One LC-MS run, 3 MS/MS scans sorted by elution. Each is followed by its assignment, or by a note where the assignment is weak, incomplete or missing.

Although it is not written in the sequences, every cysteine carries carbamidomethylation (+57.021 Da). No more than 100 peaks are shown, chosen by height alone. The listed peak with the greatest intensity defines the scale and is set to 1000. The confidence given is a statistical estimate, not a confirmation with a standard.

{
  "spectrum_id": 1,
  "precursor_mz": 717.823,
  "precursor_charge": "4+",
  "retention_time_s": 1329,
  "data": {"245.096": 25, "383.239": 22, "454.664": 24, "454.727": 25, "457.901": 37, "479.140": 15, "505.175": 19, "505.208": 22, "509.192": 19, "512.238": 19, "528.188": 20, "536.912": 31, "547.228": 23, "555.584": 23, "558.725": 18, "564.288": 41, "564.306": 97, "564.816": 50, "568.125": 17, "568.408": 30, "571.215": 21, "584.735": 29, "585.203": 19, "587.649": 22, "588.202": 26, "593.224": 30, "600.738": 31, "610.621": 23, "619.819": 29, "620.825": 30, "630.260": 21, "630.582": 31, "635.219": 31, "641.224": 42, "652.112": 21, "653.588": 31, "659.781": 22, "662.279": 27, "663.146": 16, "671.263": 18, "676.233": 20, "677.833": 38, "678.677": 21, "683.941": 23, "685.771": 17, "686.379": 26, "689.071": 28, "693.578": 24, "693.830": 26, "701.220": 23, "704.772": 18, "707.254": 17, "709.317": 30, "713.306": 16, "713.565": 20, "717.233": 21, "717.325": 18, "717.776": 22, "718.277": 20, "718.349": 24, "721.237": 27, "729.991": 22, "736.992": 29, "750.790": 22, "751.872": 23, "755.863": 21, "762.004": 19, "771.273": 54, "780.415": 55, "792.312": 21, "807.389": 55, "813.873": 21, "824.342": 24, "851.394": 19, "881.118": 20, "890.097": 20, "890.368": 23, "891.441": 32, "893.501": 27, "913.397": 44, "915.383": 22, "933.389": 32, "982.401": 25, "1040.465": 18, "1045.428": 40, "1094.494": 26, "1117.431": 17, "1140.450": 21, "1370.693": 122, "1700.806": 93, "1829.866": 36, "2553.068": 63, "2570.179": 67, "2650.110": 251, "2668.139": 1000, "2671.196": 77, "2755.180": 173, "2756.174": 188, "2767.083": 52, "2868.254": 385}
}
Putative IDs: {"LSPERSS(+79.97)DSESNENEPHLPHGVSQR": "speculative, 30%", "LSPERS(+79.97)SDSESNENEPHLPHGVSQR": "speculative, 20%", "LSPERSSDS(+79.97)ESNENEPHLPHGVSQR": "speculative, 20%", "LS(+79.97)PERSSDSESNENEPHLPHGVSQR": "speculative, 15%"}
The site of the modification is ambiguous.
Taxon: Homo sapiens
Marked peaks (top candidate): 564.306 [y10++] | 584.735 [b10++] | 610.621 [y16+++] | 619.819 [y11-H2O++] | 713.306 [precursor-H2O++++] | 713.565 [precursor-NH3++++] | 780.415 [y7] | 807.389 [y14++] | 893.501 [y8] | 1094.494 [y20-H3PO4++] | 1370.693 [y12] | 1700.806 [y15] | 1829.866 [y16] | 2553.068 [y22-H2O] | 2570.179 [y23-H3PO4] | 2650.110 [y23-H2O] | 2668.139 [y23] | 2755.180 [y24] | 2756.174 [y24 M+1] | 2868.254 [precursor]

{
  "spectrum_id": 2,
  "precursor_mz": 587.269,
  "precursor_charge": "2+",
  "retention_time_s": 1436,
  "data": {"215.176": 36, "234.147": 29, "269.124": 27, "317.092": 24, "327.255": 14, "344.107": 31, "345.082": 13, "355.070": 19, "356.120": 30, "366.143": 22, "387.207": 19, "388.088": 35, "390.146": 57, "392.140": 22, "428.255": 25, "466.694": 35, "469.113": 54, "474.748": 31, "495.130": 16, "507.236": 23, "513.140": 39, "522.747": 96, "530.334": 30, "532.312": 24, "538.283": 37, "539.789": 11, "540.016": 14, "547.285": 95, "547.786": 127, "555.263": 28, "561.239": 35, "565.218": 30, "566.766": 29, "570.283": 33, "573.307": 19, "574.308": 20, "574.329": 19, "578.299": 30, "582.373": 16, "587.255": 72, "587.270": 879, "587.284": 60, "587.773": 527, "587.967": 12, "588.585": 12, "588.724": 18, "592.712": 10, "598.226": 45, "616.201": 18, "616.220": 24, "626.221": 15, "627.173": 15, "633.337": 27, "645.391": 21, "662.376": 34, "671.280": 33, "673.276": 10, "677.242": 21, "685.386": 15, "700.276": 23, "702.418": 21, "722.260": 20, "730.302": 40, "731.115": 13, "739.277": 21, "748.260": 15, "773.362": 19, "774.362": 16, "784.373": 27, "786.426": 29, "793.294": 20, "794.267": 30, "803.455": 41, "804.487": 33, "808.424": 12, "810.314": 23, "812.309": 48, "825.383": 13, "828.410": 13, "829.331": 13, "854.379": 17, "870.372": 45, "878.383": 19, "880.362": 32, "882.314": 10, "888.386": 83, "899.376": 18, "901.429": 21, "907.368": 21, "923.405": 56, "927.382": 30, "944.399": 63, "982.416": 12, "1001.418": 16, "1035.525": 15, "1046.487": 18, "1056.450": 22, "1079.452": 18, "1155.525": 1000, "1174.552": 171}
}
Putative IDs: {"ERDY(+79.97)LLER": "good, 90%"}
Modified residues: phosphorylation on Y4
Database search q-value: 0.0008
Taxon: Homo sapiens
Marked peaks: 269.124 [b2-NH3] | 522.747 [y7++] | 530.334 [y4] | 538.283 [precursor-H3PO4++] | 587.270 [precursor++] | 587.773 [precursor++ M+1] | 627.173 [b4-NH3] | 739.277 [b5-H2O] | 773.362 [y5] | 774.362 [y5 M+1] | 870.372 [b6] | 888.386 [y6]

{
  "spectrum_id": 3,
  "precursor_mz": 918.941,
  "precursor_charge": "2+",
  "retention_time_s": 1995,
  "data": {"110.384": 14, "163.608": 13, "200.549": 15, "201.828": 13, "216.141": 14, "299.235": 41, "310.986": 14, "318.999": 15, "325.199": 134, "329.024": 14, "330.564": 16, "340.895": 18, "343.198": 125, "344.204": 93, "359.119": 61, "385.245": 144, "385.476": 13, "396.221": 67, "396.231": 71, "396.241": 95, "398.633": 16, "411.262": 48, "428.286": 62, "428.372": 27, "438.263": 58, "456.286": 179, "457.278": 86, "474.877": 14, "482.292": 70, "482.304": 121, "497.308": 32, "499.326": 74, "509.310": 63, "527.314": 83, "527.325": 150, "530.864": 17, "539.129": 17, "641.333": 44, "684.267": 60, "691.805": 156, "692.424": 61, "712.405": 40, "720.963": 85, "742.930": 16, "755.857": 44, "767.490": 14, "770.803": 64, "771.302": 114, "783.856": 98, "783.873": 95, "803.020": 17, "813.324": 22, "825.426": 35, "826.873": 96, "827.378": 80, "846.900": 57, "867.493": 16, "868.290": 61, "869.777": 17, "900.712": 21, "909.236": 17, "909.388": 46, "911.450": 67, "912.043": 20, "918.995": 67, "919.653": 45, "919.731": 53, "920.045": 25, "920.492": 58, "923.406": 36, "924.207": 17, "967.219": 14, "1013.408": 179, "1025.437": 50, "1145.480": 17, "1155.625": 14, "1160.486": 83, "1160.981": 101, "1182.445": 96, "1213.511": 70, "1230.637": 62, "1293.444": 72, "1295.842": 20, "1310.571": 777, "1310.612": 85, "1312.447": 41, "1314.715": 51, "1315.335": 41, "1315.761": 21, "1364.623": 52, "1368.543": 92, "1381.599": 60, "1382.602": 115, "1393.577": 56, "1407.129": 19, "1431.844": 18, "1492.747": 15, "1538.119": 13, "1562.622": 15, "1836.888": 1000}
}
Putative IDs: {"LASALAPSIY(+79.97)EHEDIK": "good, 90%"}
Modified residues: phosphorylation on Y10
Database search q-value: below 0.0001
Taxon: Homo sapiens
Marked peaks: 343.198 [b4] | 428.286 [a5] | 438.263 [b5-H2O] | 456.286 [b5] | 499.326 [a6] | 509.310 [b6-H2O] | 527.314 [b6] | 641.333 [y5] | 826.873 [y14++] | 827.378 [y14++ M+1] | 1013.408 [y7] | 1213.511 [y9] | 1310.571 [y10] | 1381.599 [y11] | 1836.888 [precursor]

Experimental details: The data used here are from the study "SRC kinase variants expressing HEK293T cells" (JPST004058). The sample analysed here came from Homo sapiens. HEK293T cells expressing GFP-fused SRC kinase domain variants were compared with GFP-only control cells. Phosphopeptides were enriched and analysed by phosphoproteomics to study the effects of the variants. The sample: strain: HEK293T; material: cell lysate; extract: TiO2 phosphopeptide enrichment. enzyme=trypsin.